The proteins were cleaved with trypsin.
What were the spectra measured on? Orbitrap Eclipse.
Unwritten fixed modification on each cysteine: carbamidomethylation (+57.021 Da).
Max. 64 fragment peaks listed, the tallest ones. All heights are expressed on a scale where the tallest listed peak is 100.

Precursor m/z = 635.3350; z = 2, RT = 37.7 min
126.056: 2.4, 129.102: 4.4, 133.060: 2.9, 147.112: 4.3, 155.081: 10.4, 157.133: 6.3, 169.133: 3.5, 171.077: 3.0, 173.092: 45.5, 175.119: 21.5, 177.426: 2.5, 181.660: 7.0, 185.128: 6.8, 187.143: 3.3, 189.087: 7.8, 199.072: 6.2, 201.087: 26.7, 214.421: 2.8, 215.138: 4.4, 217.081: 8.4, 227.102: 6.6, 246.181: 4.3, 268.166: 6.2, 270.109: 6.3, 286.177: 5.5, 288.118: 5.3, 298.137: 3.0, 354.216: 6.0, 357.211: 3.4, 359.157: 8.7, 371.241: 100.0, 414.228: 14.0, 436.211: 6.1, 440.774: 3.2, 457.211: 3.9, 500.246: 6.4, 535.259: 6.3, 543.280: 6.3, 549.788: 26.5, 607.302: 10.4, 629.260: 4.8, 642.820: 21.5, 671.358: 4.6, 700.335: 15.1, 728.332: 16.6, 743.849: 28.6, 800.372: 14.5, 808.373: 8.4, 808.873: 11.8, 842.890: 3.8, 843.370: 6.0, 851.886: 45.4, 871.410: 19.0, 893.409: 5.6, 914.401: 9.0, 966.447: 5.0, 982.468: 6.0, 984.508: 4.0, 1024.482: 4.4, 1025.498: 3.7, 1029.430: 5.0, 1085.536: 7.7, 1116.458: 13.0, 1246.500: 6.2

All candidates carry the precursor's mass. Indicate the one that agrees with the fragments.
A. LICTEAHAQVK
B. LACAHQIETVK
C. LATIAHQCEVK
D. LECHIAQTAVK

LATIAHQCEVK, choice C.

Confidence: 99%
Interpreted peaks: [(147.112, "y1"), (246.181, "y2"), (535.259, "y4"), (800.372, "y6"), (871.410, "y7"), (436.211, "y7^2+"), (984.508, "y8"), (1085.536, "y9"), (543.280, "y9^2+"), (185.128, "b2"), (286.177, "b3"), (1024.482, "b9"), (129.102, "y1-H2O"), (357.211, "y3-H2O"), (268.166, "b3-H2O"), (157.133, "a2")]